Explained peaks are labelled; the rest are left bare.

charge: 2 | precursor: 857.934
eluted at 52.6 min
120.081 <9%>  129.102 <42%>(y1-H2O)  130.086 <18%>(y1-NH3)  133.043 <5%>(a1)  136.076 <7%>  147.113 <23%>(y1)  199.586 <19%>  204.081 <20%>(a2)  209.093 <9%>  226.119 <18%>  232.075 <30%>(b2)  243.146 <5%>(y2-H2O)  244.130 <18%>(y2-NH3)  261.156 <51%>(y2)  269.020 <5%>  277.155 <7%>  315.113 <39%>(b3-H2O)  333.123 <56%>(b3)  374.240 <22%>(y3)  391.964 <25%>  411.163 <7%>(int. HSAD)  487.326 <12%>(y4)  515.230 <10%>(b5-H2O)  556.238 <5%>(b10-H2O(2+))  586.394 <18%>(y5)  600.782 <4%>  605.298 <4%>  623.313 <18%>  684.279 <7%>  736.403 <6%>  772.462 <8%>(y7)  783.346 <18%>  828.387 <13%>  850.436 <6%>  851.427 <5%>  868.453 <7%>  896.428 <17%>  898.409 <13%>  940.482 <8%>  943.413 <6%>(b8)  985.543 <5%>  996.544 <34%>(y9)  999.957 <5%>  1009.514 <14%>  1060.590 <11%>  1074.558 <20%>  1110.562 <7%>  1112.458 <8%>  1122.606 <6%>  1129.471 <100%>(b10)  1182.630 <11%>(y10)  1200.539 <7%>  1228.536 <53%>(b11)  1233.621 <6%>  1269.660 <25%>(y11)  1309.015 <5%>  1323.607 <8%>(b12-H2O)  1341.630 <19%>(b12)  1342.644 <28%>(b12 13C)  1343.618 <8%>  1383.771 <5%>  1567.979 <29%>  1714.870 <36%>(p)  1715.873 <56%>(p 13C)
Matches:
1) C[Carbamidomethyl]ATLSWHSADVLLNK: 99%
Mods: carbamidomethylation on C1; Backbone bonds with an ion: 11 of 14; Neutral mass: 1713.853 Da; Stretches of unproven order: C1-A2, H7-S8, A9-D10

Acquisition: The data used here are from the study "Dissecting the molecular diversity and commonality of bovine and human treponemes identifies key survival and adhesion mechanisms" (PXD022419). Digestion protease: trypsin. Instrument of acquisition: Q Exactive.